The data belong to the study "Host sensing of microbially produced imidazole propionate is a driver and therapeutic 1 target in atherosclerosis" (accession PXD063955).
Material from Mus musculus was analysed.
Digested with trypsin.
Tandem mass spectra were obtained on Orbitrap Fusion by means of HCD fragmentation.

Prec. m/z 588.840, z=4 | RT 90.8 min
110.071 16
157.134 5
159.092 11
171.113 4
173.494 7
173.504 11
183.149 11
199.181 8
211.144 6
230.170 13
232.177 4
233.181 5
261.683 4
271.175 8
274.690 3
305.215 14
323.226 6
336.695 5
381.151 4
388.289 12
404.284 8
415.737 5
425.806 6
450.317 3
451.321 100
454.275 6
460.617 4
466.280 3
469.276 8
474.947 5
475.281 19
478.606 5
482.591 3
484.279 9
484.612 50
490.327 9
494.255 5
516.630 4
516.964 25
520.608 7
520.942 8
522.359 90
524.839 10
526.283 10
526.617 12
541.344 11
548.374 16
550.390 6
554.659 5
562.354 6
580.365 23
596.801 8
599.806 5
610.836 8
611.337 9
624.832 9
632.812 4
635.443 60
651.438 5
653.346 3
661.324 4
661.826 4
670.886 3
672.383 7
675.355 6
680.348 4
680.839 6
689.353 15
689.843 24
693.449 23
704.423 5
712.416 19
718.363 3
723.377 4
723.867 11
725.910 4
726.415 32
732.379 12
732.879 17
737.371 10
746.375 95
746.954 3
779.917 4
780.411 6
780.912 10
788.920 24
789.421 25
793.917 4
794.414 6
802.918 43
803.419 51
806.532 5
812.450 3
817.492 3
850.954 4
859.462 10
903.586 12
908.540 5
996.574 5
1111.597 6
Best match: LGETYK[+304.2071]DHENIIIAK[+304.2071], 99%
Modified residues: a TMTpro tag on K6 and a TMTpro tag on K15 | Monoisotopic mass: 2351.3346 Da | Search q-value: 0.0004
Ion assignments:
* 110.071 = Imm-H
* 171.113 = b2
* 261.683 = y2²⁺
* 305.215 = whole tag
* 381.151 = internal HEN
* 451.321 = y1
* 522.359 = y2
* 624.832 = b8²⁺
* 635.443 = y3
* 680.348 = b9-H2O²⁺
* 680.839 = b9-NH3²⁺
* 689.353 = b9²⁺
* 737.371 = b10-H2O²⁺
* 746.375 = b10²⁺
* 793.917 = b11-H2O²⁺
* 794.414 = b11-H2O²⁺ M+1
* 802.918 = b11²⁺
* 803.419 = b11²⁺ M+1
* 812.450 = internal TYK[+304.2071]D
* 850.954 = b12-NH3²⁺
* 859.462 = b12²⁺
* 996.574 = b6
* 1111.597 = b7